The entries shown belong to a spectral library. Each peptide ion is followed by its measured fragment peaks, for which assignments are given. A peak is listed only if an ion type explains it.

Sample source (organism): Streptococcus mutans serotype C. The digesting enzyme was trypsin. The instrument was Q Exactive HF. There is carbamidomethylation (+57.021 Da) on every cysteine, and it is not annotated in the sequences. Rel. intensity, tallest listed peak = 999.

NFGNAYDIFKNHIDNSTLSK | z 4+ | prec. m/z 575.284
158.092  62 <int NA-CO>
172.072  322 <int GN>
186.087  51 <int NA>
201.123  85 <int LS>
216.133  80 <y2-H2O>
233.164  557 <int IF-CO>
234.123  544 <a2>
234.145  227 <y2>
243.108  145 <int GNA>
245.091  83 <b2-NH3>
252.108  60 <int NH>
261.159  117 <int IF>
262.118  111 <b2>
276.169  65 <int FK>
279.097  62 <int YD>
347.232  90 <y3>
350.133  92 <int AYD>
448.274  52 <y4>
535.310  51 <y5>
564.782  65 <y10^2>
628.832  85 <y11^2>
649.352  152 <y6>
702.366  196 <y12^2>
758.905  82 <y13^2>
759.407  87 <y13^2 iso1>
764.378  404 <y7>
807.911  68 <y14-NH3^2>
816.421  194 <y14^2>
877.458  198 <y8>
889.426  999 <y15-NH3^2>
897.953  121 <y15^2>
933.458  56 <y16^2>
1014.513  132 <y9>
1128.563  181 <y10>
1256.636  49 <y11>
Confidence: 99%

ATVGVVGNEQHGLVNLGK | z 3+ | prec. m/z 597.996
129.102  691 <y1-H2O>
130.086  150 <y1-NH3>
145.097  505 <a2>
147.113  257 <y1>
155.081  339 <b2-H2O>
157.097  405 <int VG>
171.150  138 <int VV-CO>
173.092  620 <b2>
173.128  358 <int TV-CO>
186.123  173 <y2-H2O>
199.144  111 <int VV>
201.124  156 <int TV>
204.135  841 <y2>
228.134  134 <int NL>
254.150  486 <b3-H2O>
256.165  450 <int VGV>
258.146  105 <int TVG>
271.140  103 <int VGN>
311.172  213 <b4-H2O>
317.218  406 <y3>
329.181  373 <b4>
410.241  177 <b5-H2O>
414.236  98 <y4-NH3>
431.261  598 <y4>
530.332  255 <y5>
604.826  132 <y11^2>
624.822  105 <y12-NH3^2>
633.333  906 <y12^2>
643.416  117 <y6>
674.355  148 <y13-NH3^2>
682.868  999 <y13^2>
700.434  743 <y7>
732.402  185 <y14^2>
752.397  158 <y15-NH3^2>
760.912  653 <y15^2>
837.494  637 <y8>
948.530  194 <y9-NH3>
965.550  149 <y9>
1094.595  142 <y10>
1208.634  121 <y11>
1265.661  431 <y12>
1364.720  97 <y13>
Confidence: 99%

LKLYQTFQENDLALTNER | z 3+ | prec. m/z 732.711
157.133  36 <int LA-CO>
175.119  141 <y1>
185.128  38 <int LA>
216.097  78 <int TN>
230.076  48 <int ND>
242.185  100 <b2>
258.108  38 <int QE>
276.132  53 <int FQ>
287.134  67 <y2-NH3>
292.128  35 <int YQ>
304.160  41 <y2>
355.269  40 <b3>
401.175  42 <y3-NH3>
405.209  37 <int LYQ>
418.204  103 <y3>
502.226  40 <y4-NH3>
519.251  454 <y4>
615.313  38 <y5-NH3>
632.334  673 <y5>
646.394  44 <b5>
686.345  38 <y6-NH3>
703.371  999 <y6>
729.427  37 <b6-H2O>
747.444  55 <b6>
816.456  284 <y7>
876.497  37 <b7-H2O>
894.509  76 <b7>
931.479  156 <y8>
1022.569  60 <b8>
1045.523  151 <y9>
1151.603  40 <b9>
1174.569  99 <y10>
1363.644  40 <b11-NH3>
1380.674  105 <b11>
Confidence: 99%